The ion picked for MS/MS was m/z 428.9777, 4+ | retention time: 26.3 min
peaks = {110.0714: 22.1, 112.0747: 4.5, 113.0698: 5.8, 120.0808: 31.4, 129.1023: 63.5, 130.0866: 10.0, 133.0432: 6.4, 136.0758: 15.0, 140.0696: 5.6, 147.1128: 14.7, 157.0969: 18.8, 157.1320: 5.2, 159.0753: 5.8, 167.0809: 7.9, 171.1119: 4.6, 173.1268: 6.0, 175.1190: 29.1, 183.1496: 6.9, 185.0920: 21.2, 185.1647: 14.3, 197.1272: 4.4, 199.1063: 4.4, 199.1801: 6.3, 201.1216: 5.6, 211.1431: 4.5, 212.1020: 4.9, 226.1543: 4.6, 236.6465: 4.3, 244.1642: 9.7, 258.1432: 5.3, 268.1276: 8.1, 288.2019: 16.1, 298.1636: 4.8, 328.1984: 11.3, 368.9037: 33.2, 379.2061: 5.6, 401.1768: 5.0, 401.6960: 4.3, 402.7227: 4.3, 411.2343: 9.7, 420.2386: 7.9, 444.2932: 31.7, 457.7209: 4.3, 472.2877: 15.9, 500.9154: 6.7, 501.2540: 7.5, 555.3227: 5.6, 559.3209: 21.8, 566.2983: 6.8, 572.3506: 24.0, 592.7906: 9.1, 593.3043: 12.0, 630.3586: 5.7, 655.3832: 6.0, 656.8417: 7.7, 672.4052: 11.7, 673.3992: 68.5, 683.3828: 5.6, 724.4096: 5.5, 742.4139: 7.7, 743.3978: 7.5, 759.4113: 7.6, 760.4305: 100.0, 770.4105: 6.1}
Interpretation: VLGMKSQC[+57.0215]HLSPISR - 99%
Modifications: carbamidomethylation on C8; Chemical formula: C72H125N23O21S2; Monoisotopic mass: 1711.8862 Da; Explained intensity: 20%; Cleavages seen: 7 of 14; Observed mass: 1711.882 Da
Assignments: 175.1190 y1 | 472.2877 y4 | 236.6465 y4++ | 559.3209 y5 | 672.4052 y6 | 592.7906 y10++ | 656.8417 y11++ | 500.9154 y13+++ | 655.3832 y6-NH3 | 328.1984 y6-NH3++ | 185.1647 a2 | 110.0714 Imm-H | 133.0432 Imm-C(cam) | 501.2540 y13+++ isotope

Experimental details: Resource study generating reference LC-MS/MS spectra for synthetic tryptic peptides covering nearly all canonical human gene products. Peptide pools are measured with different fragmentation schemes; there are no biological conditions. Sample conditions: run type: standard. Fragmentation type: HCD. Material: synthetic peptides.